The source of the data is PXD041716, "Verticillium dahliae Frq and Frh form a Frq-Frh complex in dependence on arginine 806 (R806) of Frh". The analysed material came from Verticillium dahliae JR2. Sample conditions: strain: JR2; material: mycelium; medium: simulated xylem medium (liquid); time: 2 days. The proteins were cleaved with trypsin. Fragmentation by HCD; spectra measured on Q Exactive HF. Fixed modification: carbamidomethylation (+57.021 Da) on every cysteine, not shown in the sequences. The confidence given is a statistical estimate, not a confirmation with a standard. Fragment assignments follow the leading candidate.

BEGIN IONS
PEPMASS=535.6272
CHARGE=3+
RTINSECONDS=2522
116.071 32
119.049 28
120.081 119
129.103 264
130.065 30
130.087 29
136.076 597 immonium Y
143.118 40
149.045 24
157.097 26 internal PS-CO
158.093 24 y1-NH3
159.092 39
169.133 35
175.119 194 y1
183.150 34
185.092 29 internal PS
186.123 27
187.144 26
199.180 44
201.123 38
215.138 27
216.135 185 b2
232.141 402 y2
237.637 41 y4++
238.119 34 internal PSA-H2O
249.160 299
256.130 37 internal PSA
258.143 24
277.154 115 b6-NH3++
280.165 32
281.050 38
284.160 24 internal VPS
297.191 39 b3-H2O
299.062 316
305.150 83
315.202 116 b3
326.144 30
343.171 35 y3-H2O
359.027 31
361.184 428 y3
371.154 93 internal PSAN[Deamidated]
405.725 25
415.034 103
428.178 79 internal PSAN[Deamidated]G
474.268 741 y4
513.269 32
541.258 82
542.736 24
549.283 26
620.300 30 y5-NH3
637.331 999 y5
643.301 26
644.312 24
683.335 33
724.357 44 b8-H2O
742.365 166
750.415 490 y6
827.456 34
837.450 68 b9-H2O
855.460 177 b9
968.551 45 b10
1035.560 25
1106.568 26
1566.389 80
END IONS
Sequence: SKVPSAN[Deamidated]GILYLEGR (prob. 98%)
Modifications: deamidation on N7
Elemental formula: C71H117N19O23
Monoisotopic mass: 1603.8570 Da
Share of listed intensity explained: 68%
Backbone bonds with an ion: 8 of 14
Residues whose order the peaks leave open: S1-K2, P4-I9